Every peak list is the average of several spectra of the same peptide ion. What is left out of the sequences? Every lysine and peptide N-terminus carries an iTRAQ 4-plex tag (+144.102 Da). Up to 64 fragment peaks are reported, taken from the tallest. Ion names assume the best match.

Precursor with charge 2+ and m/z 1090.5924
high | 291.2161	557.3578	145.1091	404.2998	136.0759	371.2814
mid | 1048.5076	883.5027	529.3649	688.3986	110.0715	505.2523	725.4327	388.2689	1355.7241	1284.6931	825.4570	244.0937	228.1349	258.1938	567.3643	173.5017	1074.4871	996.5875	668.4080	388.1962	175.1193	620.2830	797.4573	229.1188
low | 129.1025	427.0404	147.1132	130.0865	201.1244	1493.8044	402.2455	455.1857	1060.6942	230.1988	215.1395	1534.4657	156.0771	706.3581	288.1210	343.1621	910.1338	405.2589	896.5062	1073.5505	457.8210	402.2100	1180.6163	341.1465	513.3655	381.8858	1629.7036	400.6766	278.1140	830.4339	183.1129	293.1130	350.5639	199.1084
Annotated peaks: 291.2161 y1+ | 404.2998 y2+ | 567.3643 y3+ | 668.4080 y4+ | 725.4327 y5+ | 883.5027 y7+ | 996.5875 y8+ | 1284.6931 y11+ | 1355.7241 y12+ | 258.1938 b1+ | 371.2814 b2+ | 557.3578 b3+ | 688.3986 b4+ | 825.4570 b5+ | 230.1988 a1+ | 529.3649 a3+ | 797.4573 a5+ | 228.1349 int NL | 455.1857 int WMH | 110.0715 Imm-H | 136.0759 Imm-Y | 145.1091 whole tag
Top candidate: ILWMHASSNLGTGTYLK, 99%
Modified residues: only the fixed ones | Chemical formula: C94[13C]6H158N24[15N]2O26S | Share of listed intensity explained: 63% | Backbone bonds with an ion: 13 of 16 | Species: Plasmodium falciparum

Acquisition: The sample originates from Plasmodium falciparum. MS/MS fragmentation: HCD.